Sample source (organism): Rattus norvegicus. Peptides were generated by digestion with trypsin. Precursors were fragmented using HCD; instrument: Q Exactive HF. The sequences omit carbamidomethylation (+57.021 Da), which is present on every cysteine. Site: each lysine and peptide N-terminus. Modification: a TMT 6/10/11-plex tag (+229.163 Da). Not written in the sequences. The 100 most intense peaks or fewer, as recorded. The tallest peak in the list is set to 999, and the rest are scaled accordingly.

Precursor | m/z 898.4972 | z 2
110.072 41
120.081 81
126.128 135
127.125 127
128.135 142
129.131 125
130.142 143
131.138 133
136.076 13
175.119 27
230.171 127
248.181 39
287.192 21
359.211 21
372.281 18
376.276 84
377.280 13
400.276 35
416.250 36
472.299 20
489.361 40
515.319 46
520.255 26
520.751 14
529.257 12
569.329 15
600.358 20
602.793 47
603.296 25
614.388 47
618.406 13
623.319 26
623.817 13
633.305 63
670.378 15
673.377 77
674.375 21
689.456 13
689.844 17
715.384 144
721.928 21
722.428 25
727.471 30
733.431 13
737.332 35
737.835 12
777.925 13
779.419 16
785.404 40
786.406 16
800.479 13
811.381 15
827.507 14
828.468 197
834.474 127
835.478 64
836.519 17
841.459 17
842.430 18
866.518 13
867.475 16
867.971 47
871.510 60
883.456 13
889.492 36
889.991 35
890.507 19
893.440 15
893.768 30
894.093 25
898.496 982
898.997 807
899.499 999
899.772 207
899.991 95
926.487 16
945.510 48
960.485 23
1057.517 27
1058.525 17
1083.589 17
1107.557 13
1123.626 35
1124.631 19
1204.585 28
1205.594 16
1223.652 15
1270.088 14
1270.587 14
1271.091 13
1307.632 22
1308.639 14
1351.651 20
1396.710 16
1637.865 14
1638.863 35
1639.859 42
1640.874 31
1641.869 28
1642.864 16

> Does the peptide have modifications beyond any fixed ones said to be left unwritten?
Negative.

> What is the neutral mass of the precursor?
The expression (m/z − 1.00728) × 2 evaluates to 1794.980 Da.

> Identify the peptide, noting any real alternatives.
GIGTDSAEFAELK (very strong)

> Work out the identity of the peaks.
imm F	120.081
tag reporter	126.128
tag reporter	127.125
tag reporter	128.135
tag reporter	129.131
tag reporter	130.142
tag reporter	131.138
tag ion	230.171
b1	287.192
a2	372.281
y1	376.276
y1 iso1	377.280
b2	400.276
y2	489.361
y3	618.406
b5	673.377
b5 iso1	674.375
y5	836.519
parent-H2O^2	889.492
parent-H2O^2 iso1	889.991
parent^2	898.496
parent^2 iso1	898.997
parent^2 iso2	899.499
b8	960.485
b9	1107.557
y8	1123.626
y8 iso1	1124.631
b11	1307.632
b11 iso1	1308.639
y11	1396.710

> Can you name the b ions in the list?
b1, b2, b5, b8, b9 and b11.

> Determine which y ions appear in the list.
y1, y2, y3, y5, y8 and y11.